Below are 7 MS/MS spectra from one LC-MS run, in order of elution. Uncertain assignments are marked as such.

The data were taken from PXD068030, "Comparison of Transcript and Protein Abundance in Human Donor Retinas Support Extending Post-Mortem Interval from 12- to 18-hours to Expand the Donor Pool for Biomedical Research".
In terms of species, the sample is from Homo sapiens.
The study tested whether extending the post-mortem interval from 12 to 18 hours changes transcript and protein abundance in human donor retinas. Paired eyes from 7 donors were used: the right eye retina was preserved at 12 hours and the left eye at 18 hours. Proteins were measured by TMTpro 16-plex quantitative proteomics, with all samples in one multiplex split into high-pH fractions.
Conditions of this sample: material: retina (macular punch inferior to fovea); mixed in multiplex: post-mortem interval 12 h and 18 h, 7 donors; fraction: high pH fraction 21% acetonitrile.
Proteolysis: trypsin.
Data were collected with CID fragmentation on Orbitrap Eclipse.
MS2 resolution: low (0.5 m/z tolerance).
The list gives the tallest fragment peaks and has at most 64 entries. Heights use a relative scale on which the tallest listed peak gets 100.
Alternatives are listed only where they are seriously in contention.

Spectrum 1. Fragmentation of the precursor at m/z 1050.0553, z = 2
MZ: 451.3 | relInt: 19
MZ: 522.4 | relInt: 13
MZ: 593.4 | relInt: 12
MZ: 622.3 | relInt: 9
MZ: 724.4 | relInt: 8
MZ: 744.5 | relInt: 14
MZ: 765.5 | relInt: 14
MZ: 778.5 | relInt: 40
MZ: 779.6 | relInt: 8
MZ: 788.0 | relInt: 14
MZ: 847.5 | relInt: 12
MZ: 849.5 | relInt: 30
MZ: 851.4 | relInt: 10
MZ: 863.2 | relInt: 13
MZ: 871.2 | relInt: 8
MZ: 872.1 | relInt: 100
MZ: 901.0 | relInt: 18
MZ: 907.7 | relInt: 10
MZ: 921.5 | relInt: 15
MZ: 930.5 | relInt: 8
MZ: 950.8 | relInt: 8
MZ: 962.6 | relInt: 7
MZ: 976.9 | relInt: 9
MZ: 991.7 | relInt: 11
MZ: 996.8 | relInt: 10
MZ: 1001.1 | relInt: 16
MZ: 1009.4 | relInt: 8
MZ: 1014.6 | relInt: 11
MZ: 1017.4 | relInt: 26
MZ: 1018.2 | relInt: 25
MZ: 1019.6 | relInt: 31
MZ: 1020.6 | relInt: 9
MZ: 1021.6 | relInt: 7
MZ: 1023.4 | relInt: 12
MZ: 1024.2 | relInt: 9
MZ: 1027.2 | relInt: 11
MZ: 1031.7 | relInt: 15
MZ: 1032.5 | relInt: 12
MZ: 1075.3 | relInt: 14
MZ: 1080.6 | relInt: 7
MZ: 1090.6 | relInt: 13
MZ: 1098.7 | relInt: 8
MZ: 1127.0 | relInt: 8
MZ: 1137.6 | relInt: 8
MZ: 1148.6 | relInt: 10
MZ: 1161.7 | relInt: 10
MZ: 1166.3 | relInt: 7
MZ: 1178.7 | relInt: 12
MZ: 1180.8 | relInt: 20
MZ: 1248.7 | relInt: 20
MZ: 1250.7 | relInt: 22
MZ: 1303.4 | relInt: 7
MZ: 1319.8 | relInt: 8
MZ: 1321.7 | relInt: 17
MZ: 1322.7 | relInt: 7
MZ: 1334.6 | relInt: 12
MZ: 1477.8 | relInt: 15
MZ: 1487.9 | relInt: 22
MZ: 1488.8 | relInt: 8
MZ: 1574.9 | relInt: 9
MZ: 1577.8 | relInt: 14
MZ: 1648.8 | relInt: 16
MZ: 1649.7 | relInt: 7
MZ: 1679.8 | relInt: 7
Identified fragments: nothing assigned
Likeliest peptide: not identified
Precursor neutral mass: 2098.096 Da

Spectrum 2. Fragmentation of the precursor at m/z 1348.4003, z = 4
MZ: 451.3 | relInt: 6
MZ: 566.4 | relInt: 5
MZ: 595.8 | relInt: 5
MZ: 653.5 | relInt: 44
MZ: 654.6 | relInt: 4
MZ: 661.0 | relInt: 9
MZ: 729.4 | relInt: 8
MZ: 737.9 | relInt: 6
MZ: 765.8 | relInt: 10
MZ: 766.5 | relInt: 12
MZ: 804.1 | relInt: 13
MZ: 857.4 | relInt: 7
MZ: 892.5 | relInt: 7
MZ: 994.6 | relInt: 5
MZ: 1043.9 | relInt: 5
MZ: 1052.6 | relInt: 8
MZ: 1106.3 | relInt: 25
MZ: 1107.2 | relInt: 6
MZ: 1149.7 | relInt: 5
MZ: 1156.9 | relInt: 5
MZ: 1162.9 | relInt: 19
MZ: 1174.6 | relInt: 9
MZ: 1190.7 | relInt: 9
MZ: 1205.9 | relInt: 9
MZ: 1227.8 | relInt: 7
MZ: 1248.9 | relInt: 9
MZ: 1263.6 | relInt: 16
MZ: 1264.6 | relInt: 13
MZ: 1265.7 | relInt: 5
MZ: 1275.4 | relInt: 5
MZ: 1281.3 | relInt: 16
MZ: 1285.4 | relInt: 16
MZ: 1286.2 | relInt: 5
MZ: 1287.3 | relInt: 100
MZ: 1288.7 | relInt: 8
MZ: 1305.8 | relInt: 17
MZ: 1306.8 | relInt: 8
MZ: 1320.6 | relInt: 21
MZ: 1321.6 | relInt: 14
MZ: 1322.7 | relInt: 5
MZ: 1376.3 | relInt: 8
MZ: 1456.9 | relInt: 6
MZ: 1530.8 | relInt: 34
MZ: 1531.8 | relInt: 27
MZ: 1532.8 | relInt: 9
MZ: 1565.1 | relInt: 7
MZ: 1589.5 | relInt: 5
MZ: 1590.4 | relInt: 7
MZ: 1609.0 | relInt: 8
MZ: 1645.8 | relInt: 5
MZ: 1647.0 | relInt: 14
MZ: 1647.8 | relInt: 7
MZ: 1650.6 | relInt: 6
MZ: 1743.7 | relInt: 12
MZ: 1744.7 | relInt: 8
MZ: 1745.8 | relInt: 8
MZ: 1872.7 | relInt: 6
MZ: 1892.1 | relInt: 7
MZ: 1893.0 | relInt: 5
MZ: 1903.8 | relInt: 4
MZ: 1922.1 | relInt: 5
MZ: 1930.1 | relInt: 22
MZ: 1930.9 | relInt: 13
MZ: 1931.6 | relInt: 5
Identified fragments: y1 = 451.3, y2 = 566.4, b5++ = 595.8, b6++ = 653.5, y8++ = 661.0, y3 = 729.4, y10++ = 765.8, b9++ = 804.1, y4 = 892.5, b3 = 994.6, y5 = 1052.6, b12++ = 1106.3, b13++ = 1149.7, b25+++ = 1162.9, b5 = 1190.7, b26+++ = 1205.9, b15++ = 1227.8, b27+++ = 1248.9, y7 = 1263.6, y7 isotope = 1264.6, b16++ = 1285.4, b28+++ or y20-H2O++ = 1287.3, b6-NH3 = 1288.7, b6 = 1305.8, b6 isotope = 1306.8, y8 = 1320.6, y8 isotope = 1321.6, b19++ = 1456.9, y10 = 1530.8, y10 isotope = 1531.8, y11 = 1645.8, b23++ = 1650.6, b25++ = 1743.7, b27++ = 1872.7, y29++ = 1892.1, y13 = 1903.8, b28++ = 1930.1
Likeliest peptide: [TMTpro]-QEK[TMTpro]PVN[Deamidated]GEDK[TMTpro]GDSGVDTQNSEGNADEEDPLGPNC[Carbamidomethyl]YYDK[TMTpro] picked at isotope +2
Conf.: 90%
Precursor neutral mass: 5389.572 Da (M+2 peak)

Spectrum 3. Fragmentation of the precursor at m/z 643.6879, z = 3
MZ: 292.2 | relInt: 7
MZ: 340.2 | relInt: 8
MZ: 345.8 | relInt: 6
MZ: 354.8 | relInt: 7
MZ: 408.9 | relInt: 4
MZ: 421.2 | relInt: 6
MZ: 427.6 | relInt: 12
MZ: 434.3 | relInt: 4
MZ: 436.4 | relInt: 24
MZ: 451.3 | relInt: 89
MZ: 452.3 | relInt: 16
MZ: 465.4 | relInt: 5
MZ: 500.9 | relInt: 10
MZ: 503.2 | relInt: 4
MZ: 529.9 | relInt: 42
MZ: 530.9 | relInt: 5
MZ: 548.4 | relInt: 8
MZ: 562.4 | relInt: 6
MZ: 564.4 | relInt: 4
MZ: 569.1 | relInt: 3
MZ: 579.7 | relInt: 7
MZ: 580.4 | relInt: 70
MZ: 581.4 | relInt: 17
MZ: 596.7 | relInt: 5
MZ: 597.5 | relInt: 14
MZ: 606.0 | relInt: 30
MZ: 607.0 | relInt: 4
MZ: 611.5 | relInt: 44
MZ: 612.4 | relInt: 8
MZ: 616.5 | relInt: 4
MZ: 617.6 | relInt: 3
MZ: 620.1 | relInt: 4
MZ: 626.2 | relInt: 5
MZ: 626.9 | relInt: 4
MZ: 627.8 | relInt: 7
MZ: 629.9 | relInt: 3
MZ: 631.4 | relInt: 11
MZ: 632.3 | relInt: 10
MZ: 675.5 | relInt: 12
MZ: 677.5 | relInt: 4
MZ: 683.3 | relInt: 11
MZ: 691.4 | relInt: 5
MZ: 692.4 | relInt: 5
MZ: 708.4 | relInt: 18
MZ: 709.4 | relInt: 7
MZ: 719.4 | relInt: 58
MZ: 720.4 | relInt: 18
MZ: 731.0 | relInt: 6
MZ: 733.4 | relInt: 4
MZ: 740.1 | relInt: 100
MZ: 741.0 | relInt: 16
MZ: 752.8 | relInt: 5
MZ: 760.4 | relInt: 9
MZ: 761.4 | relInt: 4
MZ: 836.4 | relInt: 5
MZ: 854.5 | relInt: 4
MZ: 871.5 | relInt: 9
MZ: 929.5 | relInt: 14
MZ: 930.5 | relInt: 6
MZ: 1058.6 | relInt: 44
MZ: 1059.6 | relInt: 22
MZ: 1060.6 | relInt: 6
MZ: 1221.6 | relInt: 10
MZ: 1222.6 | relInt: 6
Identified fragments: y3++ = 354.8, b5++ = 408.9, y4++ = 436.4, y1 = 451.3, y1 isotope = 452.3, b6++ = 465.4, y5++ = 500.9, b7++ = 529.9, y2-H2O = 562.4, y2 = 580.4, y2 isotope = 581.4, y7++ = 606.0, b8++ = 611.5, b9++ = 675.5, y3 = 708.4, y3 isotope = 709.4, b4 = 719.4, b4 isotope = 720.4, b10-H2O++ = 731.0, b10++ = 740.1, y4-NH3 = 854.5, y4 = 871.5, b6 = 929.5, b6 isotope = 930.5, b7 = 1058.6, b7 isotope = 1059.6, b8 = 1221.6, b8 isotope = 1222.6
Likeliest peptide: [TMTpro]-EN[Deamidated]GLPLEYQEK[TMTpro]
Conf.: 95%
Precursor neutral mass: 1928.042 Da

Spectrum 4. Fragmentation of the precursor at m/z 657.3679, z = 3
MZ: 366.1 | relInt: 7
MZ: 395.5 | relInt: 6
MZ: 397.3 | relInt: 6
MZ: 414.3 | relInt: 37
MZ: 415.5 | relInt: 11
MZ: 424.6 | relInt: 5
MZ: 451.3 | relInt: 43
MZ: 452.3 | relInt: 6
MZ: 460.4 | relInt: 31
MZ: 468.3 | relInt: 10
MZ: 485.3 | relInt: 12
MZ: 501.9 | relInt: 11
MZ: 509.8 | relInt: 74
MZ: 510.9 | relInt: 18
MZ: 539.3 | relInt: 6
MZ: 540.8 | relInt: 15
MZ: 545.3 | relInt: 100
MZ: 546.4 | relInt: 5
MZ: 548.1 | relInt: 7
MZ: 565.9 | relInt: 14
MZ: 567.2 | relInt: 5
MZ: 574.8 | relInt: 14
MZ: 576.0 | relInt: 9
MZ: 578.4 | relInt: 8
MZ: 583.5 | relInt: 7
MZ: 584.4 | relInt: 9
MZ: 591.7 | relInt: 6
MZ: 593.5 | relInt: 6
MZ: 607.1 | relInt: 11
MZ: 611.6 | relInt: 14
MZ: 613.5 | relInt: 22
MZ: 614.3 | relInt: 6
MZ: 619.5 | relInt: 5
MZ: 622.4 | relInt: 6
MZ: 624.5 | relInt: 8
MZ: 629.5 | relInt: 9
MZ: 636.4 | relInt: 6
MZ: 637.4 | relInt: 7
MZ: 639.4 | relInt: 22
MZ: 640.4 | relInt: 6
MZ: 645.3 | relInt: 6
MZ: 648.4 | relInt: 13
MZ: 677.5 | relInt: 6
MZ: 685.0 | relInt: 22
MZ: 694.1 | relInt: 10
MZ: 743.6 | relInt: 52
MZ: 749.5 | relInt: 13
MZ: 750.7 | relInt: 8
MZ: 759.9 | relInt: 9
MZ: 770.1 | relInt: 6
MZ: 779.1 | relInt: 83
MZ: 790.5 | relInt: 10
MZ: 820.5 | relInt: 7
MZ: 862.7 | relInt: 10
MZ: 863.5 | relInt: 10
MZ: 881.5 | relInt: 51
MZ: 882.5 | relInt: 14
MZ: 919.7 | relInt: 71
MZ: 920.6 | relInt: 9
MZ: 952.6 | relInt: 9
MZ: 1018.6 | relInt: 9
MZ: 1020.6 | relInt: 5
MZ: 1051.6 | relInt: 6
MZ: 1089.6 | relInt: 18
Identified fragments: y4-NH3 = 397.3, y4 = 414.3, y4 isotope = 415.5, b6++ = 460.4, y5-NH3 = 468.3, y5 = 485.3, b7++ = 509.8, b8++ = 545.3, y6 = 584.4, b10++ = 637.4, b11-H2O++ = 685.0, b11++ = 694.1, b12++ = 743.6, b13++ = 779.1, a5 = 820.5, y9 = 881.5, y9 isotope = 882.5, b16++ = 919.7, y10 = 952.6, b7 = 1018.6, y11 = 1051.6, b8 = 1089.6
Likeliest peptide: [TMTpro]-QGQETAVAPSLVAPALN
Conf.: 90%
Precursor neutral mass: 1969.082 Da

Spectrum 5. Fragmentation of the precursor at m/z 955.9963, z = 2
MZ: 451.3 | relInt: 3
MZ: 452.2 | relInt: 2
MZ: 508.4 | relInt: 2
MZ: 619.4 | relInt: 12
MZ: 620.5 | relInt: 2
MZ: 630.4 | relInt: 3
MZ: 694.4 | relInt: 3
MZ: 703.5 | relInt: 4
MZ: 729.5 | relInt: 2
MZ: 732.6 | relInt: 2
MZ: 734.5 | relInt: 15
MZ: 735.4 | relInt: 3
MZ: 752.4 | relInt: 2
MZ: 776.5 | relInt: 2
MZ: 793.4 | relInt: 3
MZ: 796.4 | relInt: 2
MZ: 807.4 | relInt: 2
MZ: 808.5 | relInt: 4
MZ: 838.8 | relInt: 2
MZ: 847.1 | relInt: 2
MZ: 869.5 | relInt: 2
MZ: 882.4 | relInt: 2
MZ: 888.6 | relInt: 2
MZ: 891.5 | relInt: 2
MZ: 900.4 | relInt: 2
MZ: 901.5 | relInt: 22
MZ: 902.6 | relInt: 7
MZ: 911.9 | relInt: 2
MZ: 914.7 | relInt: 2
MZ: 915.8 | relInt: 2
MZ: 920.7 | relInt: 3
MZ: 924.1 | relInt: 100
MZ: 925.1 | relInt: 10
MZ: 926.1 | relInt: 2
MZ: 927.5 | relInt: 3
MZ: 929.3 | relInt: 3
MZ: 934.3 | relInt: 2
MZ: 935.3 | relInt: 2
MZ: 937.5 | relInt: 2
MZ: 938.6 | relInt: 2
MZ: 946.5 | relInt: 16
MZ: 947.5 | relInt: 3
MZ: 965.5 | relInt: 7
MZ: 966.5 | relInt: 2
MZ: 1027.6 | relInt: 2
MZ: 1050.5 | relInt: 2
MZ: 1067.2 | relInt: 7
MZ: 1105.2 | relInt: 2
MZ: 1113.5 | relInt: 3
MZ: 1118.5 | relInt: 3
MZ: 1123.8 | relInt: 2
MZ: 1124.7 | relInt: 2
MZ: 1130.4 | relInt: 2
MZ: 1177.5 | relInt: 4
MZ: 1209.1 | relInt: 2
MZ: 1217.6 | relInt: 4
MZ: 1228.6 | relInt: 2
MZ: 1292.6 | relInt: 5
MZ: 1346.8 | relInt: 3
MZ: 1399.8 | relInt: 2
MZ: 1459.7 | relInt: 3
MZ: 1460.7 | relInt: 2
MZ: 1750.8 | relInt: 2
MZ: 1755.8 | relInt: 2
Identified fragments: y5 = 619.4, y5 isotope = 620.5, b3 = 694.4, y6 = 734.5, y6 isotope = 735.4, b4 = 793.4, a6 = 937.5, y8 = 946.5, b6 = 965.5, b6 isotope = 966.5, y10 = 1118.5, b8 = 1177.5, y11 = 1217.6, b9 = 1292.6, y12 = 1346.8, y13 = 1459.7, y13 isotope = 1460.7
Likeliest peptide: [TMTpro]-M[Oxidation]LEVGDPDDLAFLR
Conf.: 99%
Precursor neutral mass: 1909.978 Da

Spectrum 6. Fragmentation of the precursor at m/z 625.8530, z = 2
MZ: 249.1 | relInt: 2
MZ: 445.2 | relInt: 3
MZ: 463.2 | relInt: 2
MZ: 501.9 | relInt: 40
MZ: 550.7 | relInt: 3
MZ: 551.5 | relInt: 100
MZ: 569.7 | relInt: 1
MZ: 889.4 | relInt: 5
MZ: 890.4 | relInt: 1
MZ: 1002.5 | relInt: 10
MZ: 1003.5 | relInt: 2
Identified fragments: y2 = 249.1, b5 = 889.4, b5 isotope = 890.4, b6 = 1002.5, b6 isotope = 1003.5
Likeliest peptide: [TMTpro]-NEVLEIVM
Conf.: 90%
Precursor neutral mass: 1249.691 Da

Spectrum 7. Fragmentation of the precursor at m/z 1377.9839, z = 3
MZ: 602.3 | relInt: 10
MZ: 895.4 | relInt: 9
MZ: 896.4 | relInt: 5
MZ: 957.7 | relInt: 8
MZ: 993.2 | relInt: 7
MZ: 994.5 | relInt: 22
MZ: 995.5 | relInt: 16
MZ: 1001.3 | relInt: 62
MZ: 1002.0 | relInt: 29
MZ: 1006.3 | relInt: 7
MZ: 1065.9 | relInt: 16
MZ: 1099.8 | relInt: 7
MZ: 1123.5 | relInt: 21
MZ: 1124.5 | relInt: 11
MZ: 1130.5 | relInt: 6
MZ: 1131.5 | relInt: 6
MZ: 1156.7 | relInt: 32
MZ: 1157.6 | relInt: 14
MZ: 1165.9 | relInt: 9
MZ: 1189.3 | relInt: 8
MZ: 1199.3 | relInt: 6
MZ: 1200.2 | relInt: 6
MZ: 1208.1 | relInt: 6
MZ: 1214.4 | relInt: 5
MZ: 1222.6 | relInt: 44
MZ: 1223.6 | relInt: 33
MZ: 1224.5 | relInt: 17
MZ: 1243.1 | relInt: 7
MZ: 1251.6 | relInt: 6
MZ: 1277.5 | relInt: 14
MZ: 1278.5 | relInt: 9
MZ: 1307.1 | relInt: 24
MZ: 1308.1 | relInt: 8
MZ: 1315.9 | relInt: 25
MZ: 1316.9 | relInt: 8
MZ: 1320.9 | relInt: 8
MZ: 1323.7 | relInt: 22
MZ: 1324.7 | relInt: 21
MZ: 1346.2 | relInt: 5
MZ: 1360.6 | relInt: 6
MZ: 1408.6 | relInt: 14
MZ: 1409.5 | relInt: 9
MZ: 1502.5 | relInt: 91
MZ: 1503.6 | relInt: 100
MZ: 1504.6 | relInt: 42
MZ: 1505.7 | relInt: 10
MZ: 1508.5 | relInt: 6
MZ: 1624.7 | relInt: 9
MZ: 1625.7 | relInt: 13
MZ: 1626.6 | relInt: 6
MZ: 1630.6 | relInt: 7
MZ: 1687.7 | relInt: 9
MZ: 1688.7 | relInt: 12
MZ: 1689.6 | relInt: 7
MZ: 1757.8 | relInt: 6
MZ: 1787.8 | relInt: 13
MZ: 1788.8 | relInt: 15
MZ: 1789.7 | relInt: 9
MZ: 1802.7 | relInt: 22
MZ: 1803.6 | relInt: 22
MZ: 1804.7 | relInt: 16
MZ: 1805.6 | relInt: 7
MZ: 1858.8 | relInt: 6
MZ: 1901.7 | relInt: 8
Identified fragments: y6 = 602.3, b5 = 895.4, b5 isotope = 896.4, b6 = 994.5, b6 isotope = 995.5, b7 = 1123.5, b7 isotope = 1124.5, y10 = 1130.5, b18-H2O++ = 1156.7, b18++ = 1165.9, b8 = 1222.6, b8 isotope = 1223.6, b20++ = 1251.6, y11 = 1277.5, y11 isotope = 1278.5, b21++ = 1315.9, b9 = 1323.7, b9 isotope = 1324.7, y14 = 1502.5, y14 isotope = 1503.6, b12 = 1624.7, y15 = 1630.6, y16 = 1687.7, b13 = 1787.8, b13 isotope = 1788.8, y17 = 1802.7, y17 isotope = 1803.6, b31++ = 1858.8, b14 = 1901.7
Likeliest peptide: [TMTpro]-IYEGQVEVTGDEYNVESIDGQPGAFTC[Trioxidation]YLDAGLAR
Conf.: 35%
Next best: another sequence or form [65%]
Precursor neutral mass: 4130.930 Da